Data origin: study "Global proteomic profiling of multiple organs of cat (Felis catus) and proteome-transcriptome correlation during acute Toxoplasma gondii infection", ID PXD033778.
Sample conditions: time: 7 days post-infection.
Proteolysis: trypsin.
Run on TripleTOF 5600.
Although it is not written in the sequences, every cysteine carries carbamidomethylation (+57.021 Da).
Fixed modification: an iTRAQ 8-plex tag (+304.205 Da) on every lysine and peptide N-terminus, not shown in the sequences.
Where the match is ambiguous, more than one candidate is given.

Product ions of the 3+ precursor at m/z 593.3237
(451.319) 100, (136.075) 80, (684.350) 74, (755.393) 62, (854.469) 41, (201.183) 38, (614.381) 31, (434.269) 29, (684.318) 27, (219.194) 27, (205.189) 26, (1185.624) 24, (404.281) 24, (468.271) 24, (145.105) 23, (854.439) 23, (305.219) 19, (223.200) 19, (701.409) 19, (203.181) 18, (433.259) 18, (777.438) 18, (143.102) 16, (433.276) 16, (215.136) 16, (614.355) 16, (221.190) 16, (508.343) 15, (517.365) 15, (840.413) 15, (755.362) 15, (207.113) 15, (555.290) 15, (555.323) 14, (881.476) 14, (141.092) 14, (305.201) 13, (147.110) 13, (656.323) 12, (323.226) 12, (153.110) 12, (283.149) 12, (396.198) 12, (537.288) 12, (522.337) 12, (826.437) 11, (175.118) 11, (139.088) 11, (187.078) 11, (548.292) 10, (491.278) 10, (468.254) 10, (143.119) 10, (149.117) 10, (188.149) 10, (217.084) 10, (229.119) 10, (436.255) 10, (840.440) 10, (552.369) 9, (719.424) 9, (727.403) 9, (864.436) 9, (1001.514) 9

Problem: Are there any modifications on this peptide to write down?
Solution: Negative.

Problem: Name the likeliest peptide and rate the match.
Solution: YSEAVFYYK (0.99)

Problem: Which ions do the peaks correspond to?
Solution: 136.075 -> immonium Y, 451.319 -> y1, 468.271 -> b1, 537.288 -> b2-H2O, 614.381 -> y2, 684.350 -> b3, 755.393 -> b4, 777.438 -> y3, 854.469 -> b5, 1001.514 -> b6